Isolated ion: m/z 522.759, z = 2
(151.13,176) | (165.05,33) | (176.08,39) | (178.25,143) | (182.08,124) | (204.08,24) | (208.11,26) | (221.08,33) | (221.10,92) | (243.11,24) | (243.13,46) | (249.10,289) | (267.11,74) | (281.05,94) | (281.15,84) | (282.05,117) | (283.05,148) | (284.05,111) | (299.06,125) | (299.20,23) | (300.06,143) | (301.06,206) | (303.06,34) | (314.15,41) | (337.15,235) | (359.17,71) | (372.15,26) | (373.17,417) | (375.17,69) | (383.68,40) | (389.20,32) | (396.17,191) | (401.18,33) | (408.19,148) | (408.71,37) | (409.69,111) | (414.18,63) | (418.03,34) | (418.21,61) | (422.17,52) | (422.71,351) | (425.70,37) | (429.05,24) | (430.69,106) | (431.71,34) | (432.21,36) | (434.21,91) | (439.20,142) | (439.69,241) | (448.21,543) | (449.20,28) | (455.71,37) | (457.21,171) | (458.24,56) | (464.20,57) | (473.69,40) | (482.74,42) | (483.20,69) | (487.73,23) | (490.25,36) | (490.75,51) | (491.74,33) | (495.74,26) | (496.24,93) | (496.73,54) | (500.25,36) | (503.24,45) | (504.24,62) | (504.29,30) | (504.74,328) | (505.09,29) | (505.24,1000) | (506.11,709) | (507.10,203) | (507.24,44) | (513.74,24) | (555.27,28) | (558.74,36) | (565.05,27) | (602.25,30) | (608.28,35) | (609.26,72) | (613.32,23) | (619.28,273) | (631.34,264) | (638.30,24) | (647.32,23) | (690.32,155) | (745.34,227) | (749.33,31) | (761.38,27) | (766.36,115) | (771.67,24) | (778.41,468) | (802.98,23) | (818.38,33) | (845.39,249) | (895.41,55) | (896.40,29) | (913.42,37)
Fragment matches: 448.21 b7-H2O^2, 778.41 y6, 249.10 b2-H2O, 631.34 y5, 396.17 b3-H2O, 457.21 b7^2, 766.36 b6-H2O, 267.11 b2, 414.18 b3, 458.24 y7^2, 895.41 b7-H2O, 243.13 y2-H2O, 503.24 y4, 383.68 b6-H2O^2, 913.42 b7, 500.25 int KNQE, 389.20 y3, 896.40 b7-NH3, 761.38 y6-NH3, 372.15 int NQE, 638.30 b5-H2O, 613.32 y5-H2O
Match: EHFKNQEL
Est. probability: 99%
Molecular formula: C46H69N13O15
Theoretical neutral mass: 1043.5036 Da
Backbone bonds with an ion: 6 of 7
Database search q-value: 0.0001
Protein's organism: Homo sapiens
Apparently also in the isolation window: QPQANSHVY, charge 2, m/z 522.25; its peaks: 182.08 y1, 281.15 y2, 418.21 y3, 505.24 y4, 619.28 y5, 690.32 y6, 818.38 y7

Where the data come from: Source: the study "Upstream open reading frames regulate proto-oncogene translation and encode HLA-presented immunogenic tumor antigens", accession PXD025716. Species: Homo sapiens. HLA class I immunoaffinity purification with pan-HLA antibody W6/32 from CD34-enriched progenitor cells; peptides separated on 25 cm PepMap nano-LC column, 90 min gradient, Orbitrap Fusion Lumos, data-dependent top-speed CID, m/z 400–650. The sample: material: CD34-enriched hematopoietic progenitor cells from mobilized blood; clinical group: benign (no hematological malignancy); extract: HLA class I peptides (W6/32 immunoaffinity); method: nano-LC-MS/MS, Orbitrap Fusion Lumos, CID, positive. Measurement was carried out with no protease digestion. Fragmentation used: CID.